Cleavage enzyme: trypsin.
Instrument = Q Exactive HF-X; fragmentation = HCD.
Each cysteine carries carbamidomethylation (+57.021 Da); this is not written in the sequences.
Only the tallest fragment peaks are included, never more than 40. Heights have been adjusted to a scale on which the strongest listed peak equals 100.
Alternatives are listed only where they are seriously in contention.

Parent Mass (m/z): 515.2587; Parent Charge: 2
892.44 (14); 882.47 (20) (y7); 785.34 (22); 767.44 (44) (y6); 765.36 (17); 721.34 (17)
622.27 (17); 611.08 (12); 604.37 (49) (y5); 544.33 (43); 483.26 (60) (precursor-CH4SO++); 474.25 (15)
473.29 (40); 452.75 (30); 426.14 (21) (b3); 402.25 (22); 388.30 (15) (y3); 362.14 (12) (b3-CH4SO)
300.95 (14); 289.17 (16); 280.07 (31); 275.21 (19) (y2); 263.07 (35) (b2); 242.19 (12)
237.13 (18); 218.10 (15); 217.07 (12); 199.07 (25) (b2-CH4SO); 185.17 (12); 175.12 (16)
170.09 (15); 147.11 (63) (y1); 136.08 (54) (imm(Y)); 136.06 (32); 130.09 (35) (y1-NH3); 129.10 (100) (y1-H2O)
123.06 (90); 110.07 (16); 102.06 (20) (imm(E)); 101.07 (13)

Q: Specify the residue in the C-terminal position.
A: Residue: lysine (K).

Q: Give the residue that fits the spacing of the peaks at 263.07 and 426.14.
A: Delta = 163.07; match: tyrosine (Y) (residue mass 163.06).

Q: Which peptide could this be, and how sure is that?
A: M[Oxidation]DYSELKK
P(correct): 99%
Not ruled out: none close

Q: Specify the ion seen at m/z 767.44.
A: Identity of m/z 767.44: y6 - the last 6 residues (YSELKK), charge 1+.